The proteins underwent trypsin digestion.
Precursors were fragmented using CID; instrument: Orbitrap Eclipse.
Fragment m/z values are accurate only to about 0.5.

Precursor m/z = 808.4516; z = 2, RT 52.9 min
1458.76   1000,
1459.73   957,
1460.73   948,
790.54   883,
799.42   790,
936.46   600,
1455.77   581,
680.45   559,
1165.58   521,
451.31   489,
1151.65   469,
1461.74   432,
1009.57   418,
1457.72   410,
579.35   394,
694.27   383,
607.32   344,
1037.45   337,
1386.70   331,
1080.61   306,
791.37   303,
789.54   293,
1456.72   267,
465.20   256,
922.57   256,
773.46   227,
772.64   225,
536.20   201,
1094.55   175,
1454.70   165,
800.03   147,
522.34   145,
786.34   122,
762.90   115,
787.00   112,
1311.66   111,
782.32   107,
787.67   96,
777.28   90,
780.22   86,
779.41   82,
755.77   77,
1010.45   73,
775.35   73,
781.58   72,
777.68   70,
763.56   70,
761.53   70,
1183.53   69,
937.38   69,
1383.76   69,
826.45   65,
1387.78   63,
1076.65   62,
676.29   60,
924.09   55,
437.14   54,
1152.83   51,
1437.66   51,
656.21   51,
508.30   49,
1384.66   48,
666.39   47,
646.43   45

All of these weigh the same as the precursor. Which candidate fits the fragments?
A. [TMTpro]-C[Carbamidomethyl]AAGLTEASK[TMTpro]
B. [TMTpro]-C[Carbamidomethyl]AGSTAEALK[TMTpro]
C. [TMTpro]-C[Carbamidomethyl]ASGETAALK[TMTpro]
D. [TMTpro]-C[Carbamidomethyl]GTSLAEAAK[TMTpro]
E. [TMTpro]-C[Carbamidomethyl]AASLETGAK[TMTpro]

Candidate E, [TMTpro]-C[Carbamidomethyl]AASLETGAK[TMTpro].

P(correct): 0.99
Labelled peaks: y1 (451.31), y2 (522.34), y4 (680.45), y6 (922.57), y7 (1009.57), y8 (1080.61), y9 (1151.65), b1 (465.20), b2 (536.20), b3 (607.32), b4 (694.27), b6 (936.46), b7 (1037.45), b8 (1094.55), b9 (1165.58), b4-H2O (676.29), b5-H2O (789.54), b8-H2O (1076.65), a1 (437.14), a2 (508.30), a4 (666.39), a5 (779.41), y3 or a3 (579.35), precursor-H2O^2 (799.42), b6 M+1 (937.38), y7 M+1 (1010.45), y9 M+1 (1152.83)